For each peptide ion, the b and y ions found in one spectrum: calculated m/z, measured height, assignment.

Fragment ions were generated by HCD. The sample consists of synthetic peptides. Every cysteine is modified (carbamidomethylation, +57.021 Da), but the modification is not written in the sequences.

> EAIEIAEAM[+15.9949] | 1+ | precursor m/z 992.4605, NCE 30
166.053 24 y1
201.087 46 b2
237.090 74 y2
314.171 80 b3
366.133 17 y3
437.170 33 y4
443.214 100 b4
556.298 22 b5
627.335 24 b6

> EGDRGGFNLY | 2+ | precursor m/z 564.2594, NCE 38
182.081 32 y1
295.165 5 y2
458.199 4 b4
473.723 1 b9++
515.221 1 b5
572.242 4 b6
719.311 20 b7
833.354 100 b8
946.438 7 b9

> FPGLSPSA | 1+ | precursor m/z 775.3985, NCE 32
177.087 17 y2
245.128 21 b2
274.140 100 y3
302.150 53 b3
361.172 58 y4
415.234 21 b4
502.266 83 b5
599.319 6 b6
628.330 54 y7
686.351 7 b7

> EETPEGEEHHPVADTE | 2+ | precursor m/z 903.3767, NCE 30
148.060 7 y1
249.108 27 y2
259.092 54 b2
360.140 11 b3
435.172 11 y4
631.293 40 y6
686.294 9 b12++
723.810 100 y13++
768.352 17 y7
774.334 26 y14++
779.326 8 b14++
905.411 10 y8
1034.454 7 y9
1038.401 6 b9
1175.460 10 b10
1220.518 19 y11
1349.560 8 y12
1371.581 7 b12
1446.613 36 y13

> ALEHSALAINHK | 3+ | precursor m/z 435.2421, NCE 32
147.113 14 y1
185.128 34 b2
256.153 12 y4++
269.635 3 b5++
284.172 57 y2
291.672 16 y5++
305.153 2 b6++
348.214 11 y6++
398.215 73 y3
427.248 2 y8++
451.230 14 b4
495.778 36 y9++
511.299 61 y4
538.262 39 b5
560.299 13 y10++
582.336 100 y5
609.299 80 b6
616.841 13 y11++
695.420 27 y6
722.383 36 b7
766.457 20 y7
793.420 15 b8
853.489 46 y8
990.548 3 y9

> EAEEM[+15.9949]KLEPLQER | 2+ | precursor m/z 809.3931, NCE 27
175.119 13 y1
304.162 10 y2
330.130 5 b3
432.220 5 y3
459.172 10 b4
580.311 23 y9++
606.208 8 b5
642.357 100 y5
644.832 21 y10++
709.353 26 y11++
734.303 10 b6
744.872 26 y12++
771.400 69 y6
847.387 18 b7
884.484 54 y7
976.429 31 b8
1012.579 36 y8
1159.614 8 y9
1186.566 5 b10
1288.657 5 y10

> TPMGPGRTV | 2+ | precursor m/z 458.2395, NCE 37
118.086 1 y1
199.108 14 b2
219.134 2 y2
265.158 6 y5++
330.148 2 b3
375.235 2 y3
407.716 6 y8++
432.257 6 y4
529.309 26 y5
586.331 100 y6
717.371 72 y7
814.424 9 y8

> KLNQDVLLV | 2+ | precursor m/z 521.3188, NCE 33
118.086 26 y1
231.170 36 y2
242.186 1 b2
300.161 8 b5++
349.695 2 b6++
356.229 2 b3
484.288 5 b4
599.315 32 b5
698.383 78 b6
811.467 100 b7
924.551 15 b8